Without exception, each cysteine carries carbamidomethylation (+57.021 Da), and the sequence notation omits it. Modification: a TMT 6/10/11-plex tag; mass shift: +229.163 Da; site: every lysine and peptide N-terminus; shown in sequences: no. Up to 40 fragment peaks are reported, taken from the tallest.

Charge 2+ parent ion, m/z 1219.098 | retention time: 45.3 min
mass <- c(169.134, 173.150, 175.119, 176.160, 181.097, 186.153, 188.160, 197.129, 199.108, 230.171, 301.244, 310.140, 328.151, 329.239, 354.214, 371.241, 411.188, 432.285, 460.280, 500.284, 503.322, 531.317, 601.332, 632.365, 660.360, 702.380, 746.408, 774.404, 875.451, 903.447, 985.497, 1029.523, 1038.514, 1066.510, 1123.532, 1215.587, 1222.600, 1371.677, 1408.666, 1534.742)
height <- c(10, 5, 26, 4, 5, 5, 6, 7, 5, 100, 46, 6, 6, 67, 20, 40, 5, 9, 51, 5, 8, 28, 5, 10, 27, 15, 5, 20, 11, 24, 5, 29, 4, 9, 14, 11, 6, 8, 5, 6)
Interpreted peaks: 169.134 [internal PV-CO]; 175.119 [y1]; 181.097 [internal PT-H2O]; 197.129 [internal PV]; 199.108 [internal PT]; 230.171 [intact tag]; 301.244 [a1]; 310.140 [internal EPT-H2O]; 328.151 [internal EPT]; 329.239 [b1]; 354.214 [y3-NH3]; 371.241 [y3]; 432.285 [a2]; 460.280 [b2]; 500.284 [y4]; 503.322 [a3]; 531.317 [b3]; 601.332 [y5]; 632.365 [a4]; 660.360 [b4]; 702.380 [y6]; 746.408 [a5]; 774.404 [b5]; 875.451 [a6]; 903.447 [b6]; 1029.523 [y9]; 1038.514 [a7]; 1066.510 [b7]; 1123.532 [b8]; 1215.587 [y11]; 1222.600 [b9]; 1371.677 [y13]; 1408.666 [b11]; 1534.742 [y14]
Best candidate: VMAENEYGVGEPTETTEPVR [99%]
Modified residues: only the fixed ones
Matched intensity: 95%
Bonds covered: 15 of 19
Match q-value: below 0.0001
From protein: Titin (Ttn, A2ASS6)
Location: 22730-22749
Species: Mus musculus
Observed mass: 2436.181 Da

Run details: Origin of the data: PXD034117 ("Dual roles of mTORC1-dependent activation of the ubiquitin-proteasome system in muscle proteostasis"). Species sampled: Mus musculus. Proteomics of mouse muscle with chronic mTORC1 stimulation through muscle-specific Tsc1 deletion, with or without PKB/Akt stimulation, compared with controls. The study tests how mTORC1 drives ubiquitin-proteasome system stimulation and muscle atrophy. Conditions of this sample: material: skeletal muscle. Digestion enzyme: trypsin. The instrument was Q Exactive HF.